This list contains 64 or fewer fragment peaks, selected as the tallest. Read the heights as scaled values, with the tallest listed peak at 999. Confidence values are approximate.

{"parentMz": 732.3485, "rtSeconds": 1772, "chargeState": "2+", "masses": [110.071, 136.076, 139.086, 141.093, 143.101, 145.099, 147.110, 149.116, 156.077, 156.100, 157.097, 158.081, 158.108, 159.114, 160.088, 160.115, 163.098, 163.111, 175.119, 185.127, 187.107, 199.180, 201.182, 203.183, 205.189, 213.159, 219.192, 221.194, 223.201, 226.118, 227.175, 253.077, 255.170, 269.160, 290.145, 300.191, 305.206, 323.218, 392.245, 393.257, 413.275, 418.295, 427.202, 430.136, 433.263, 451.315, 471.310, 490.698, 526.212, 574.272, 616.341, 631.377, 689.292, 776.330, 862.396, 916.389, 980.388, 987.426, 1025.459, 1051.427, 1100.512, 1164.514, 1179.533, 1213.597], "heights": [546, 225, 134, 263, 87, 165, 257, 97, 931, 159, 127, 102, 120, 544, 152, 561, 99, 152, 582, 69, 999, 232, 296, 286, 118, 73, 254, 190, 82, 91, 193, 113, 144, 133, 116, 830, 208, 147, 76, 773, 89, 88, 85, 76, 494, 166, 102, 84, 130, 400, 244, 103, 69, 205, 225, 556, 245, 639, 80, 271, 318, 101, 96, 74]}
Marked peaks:
- 175.119: y1
- 290.145: y2
- 427.202: y3
- 574.272: y4
- 689.292: y5
- 776.330: y6
- 980.388: y8
- 490.698: y8++
- 1051.427: y9
- 526.212: y9++
- 1164.514: y10
- 187.107: b2
- 300.191: b3
- 413.275: b4
- 916.389: y8-CH4SO
- 987.426: y9-CH4SO
- 1100.512: y10-CH4SO
- 1213.597: y11-CH4SO
- 159.114: a2
- 110.071: H immonium
First choice: SVILAGM(+15.99)SDFHDR
Est. probability: 0.99
Modified residues: oxidation on M7 | Elemental formula: C62H98N18O21S | Calculated mass: 1462.6875 Da | Precursor mass error: -3.4 ppm | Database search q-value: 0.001 | Protein match: Metalloendopeptidase (C7M84_020532, A0A3R7QAF3) | Location: 87-99 | Protein's organism: Penaeus vannamei | Precursor neutral mass: 1462.682 Da | Residues the ladder does not order: S1-V2, G6-M7

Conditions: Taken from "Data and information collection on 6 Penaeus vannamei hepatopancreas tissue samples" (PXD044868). The sample originates from Penaeus vannamei. The sample: material: hepatopancreas; treatment: white spot syndrome virus infection; time: 12 h post infection. Protease: trypsin. Instrument | Q Exactive HF.